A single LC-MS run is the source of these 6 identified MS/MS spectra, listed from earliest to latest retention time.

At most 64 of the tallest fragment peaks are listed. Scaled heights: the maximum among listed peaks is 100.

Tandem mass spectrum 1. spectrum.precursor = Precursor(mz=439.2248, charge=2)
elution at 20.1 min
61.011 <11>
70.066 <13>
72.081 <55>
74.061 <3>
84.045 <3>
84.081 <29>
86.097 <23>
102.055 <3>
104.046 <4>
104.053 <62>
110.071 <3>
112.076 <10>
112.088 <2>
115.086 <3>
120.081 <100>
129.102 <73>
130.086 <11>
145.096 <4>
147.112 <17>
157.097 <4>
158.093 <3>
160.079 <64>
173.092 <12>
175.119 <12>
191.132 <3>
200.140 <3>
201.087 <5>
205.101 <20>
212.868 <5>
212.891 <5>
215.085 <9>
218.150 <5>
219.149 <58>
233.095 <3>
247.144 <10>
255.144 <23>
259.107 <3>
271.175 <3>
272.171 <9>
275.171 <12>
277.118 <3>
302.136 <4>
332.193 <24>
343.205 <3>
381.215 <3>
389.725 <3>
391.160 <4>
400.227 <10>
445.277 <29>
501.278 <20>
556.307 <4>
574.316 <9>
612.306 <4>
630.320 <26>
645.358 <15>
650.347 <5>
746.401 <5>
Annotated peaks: 147.112 -> y1; 218.150 -> y2; 275.171 -> y3; 332.193 -> y4; 445.277 -> y5; 574.316 -> y6; 645.358 -> y7; 746.401 -> y8; 233.095 -> b2; 129.102 -> y1-H2O; 130.086 -> y1-NH3; 200.140 -> y2-H2O; 556.307 -> y6-H2O; 215.085 -> b2-H2O; 205.101 -> a2; 302.136 -> internal-TAE; 74.061 -> immonium T; 84.045 -> immonium E-H2O; 84.081 -> immonium K-NH3; 86.097 -> immonium L/I; 102.055 -> immonium E; 104.053 -> immonium M
Assignment: MTAELGGAK (secure, 99%)
Modifications: none
Intensity explained: 42%
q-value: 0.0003
Likely also present: FVETGAPR/2 at m/z 438.73, with 175.119 -> y1; 247.144 -> b2; 272.171 -> y2; 343.205 -> y3; 400.227 -> y4; 501.278 -> y5; 630.320 -> y6

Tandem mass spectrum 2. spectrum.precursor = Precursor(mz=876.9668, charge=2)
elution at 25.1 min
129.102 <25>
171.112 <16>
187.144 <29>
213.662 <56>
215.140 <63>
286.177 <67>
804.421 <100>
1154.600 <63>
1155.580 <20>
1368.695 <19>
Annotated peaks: 804.421 -> y7; 1154.600 -> y10; 1368.695 -> y12; 215.140 -> b2; 286.177 -> b3; 129.102 -> y1-H2O; 187.144 -> a2; 171.112 -> internal-AV
Assignment: TLAVVDHNVPTTDRSK (probable, 90%)
Modifications: none
Intensity explained: 83%
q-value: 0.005

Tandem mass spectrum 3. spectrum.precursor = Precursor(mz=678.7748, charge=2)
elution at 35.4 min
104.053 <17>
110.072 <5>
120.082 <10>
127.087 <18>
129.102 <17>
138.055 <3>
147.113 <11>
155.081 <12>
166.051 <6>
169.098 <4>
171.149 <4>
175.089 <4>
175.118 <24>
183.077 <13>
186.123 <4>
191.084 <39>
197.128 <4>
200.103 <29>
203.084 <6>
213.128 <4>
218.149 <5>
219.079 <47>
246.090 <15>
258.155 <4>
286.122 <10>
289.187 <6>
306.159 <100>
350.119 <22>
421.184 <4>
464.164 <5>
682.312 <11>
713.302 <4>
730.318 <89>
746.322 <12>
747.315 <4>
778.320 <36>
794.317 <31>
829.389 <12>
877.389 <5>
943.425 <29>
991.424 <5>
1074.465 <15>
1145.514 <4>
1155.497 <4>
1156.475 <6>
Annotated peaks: 175.118 -> y1; 306.159 -> y2; 421.184 -> y3; 778.320 -> y6; 877.389 -> y7; 991.424 -> y8; 219.079 -> b2; 1074.465 -> y9-CH4SO; 155.081 -> b2-CH4SO; 191.084 -> a2; 104.053 -> immonium M
Assignment: M[Oxidation]AM[Oxidation]NVPMEDMR (probable, 95%)
Modifications: oxidation on M1 and oxidation on M3
Intensity explained: 42%
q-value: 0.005

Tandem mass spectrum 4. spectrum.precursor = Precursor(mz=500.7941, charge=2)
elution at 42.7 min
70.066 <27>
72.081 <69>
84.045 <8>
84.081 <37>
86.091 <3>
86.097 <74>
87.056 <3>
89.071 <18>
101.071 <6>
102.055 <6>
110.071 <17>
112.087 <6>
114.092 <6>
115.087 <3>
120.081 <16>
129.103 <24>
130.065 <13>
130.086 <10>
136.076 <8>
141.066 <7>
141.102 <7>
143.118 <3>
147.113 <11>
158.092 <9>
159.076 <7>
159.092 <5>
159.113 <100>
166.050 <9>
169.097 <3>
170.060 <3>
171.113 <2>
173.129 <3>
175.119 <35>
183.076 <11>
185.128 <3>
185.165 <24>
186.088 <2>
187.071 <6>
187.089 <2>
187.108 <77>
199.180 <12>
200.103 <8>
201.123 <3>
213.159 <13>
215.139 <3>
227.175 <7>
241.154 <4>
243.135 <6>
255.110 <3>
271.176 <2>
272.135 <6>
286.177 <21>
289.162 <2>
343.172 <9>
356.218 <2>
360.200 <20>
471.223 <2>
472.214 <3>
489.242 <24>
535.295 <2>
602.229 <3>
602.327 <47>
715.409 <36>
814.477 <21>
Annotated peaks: 175.119 -> y1; 289.162 -> y2; 360.200 -> y3; 489.242 -> y4; 602.327 -> y5; 715.409 -> y6; 814.477 -> y7; 187.108 -> b2; 286.177 -> b3; 158.092 -> y1-NH3; 272.135 -> y2-NH3; 343.172 -> y3-NH3; 472.214 -> y4-NH3; 169.097 -> b2-H2O; 159.113 -> a2; 185.165 -> internal-VL-CO; 186.088 -> internal-AN; 199.180 -> internal-LL-CO; 213.159 -> internal-VL; 215.139 -> internal-LE-CO; 227.175 -> internal-LL; 243.135 -> internal-LE; 356.218 -> internal-LLE; 72.081 -> immonium V; 84.045 -> immonium E-H2O; 86.097 -> immonium L/I; 87.056 -> immonium N; 102.055 -> immonium E; 112.087 -> immonium R-NH3
Assignment: SVVLLEANR (secure, 99%)
Modifications: none
Intensity explained: 69%
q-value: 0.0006

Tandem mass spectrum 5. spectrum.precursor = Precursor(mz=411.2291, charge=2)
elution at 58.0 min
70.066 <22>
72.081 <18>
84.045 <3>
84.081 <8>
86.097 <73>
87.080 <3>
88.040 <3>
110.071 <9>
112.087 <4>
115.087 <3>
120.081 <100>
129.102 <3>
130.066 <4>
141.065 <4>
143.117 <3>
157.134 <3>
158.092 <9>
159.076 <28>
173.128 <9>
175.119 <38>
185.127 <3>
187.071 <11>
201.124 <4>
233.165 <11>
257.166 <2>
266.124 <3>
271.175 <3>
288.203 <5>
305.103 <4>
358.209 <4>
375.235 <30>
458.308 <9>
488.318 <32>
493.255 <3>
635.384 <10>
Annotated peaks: 175.119 -> y1; 288.203 -> y2; 375.235 -> y3; 488.318 -> y4; 635.384 -> y5; 187.071 -> b2; 158.092 -> y1-NH3; 271.175 -> y2-NH3; 358.209 -> y3-NH3; 88.040 -> a1; 159.076 -> a2; 173.128 -> internal-IS-CO; 201.124 -> internal-IS; 86.097 -> immonium L/I; 112.087 -> immonium R-NH3; 120.081 -> immonium F
Assignment: DAFISLR (secure, 99%)
Modifications: none
Intensity explained: 75%
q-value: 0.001

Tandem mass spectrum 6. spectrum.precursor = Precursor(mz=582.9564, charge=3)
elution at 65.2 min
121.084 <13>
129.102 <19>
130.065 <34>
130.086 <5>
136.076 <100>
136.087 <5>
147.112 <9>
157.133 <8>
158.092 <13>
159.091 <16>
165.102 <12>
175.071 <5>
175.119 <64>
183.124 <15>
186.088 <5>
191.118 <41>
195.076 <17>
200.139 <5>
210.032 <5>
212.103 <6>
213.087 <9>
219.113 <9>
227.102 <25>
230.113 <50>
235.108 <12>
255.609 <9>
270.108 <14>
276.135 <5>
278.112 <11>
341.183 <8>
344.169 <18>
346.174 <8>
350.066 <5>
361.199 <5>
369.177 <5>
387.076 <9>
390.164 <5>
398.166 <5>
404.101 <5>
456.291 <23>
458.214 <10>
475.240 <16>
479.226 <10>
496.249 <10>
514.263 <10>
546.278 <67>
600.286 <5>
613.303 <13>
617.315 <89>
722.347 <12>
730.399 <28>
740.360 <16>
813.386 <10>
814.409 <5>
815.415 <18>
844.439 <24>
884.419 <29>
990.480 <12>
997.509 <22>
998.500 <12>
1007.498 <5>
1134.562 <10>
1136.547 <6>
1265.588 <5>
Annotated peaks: 175.119 -> y1; 361.199 -> y2; 475.240 -> y3; 546.278 -> y4; 617.315 -> y5; 730.399 -> y6; 844.439 -> y7; 1007.498 -> y8; 1136.547 -> y9; 230.113 -> b2; 514.263 -> b6; 740.360 -> b8; 158.092 -> y1-NH3; 344.169 -> y2-NH3; 458.214 -> y3-NH3; 600.286 -> y5-NH3; 990.480 -> y8-NH3; 814.409 -> y15-H2O++; 212.103 -> b2-H2O; 213.087 -> b2-NH3; 496.249 -> b6-H2O; 722.347 -> b8-H2O; 186.088 -> internal-AN; 227.102 -> internal-PE; 278.112 -> internal-YN; 390.164 -> internal-PEY; 136.076 -> immonium Y; 159.091 -> immonium W
Assignment: TQLGGGPEYNLAANWR (secure, 99%)
Modifications: none
Intensity explained: 60%
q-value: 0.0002

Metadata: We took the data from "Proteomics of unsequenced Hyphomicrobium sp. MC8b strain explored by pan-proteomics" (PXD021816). The biological source of the sample is Hyphomicrobium sp. MC8b. Conditions of this sample: strain: MC8b; material: cells; medium: mineral minimal medium; time: exponential phase; genome: PRJEB40967. Protease for the digest: trypsin. The mass spectrometer was Q Exactive HF.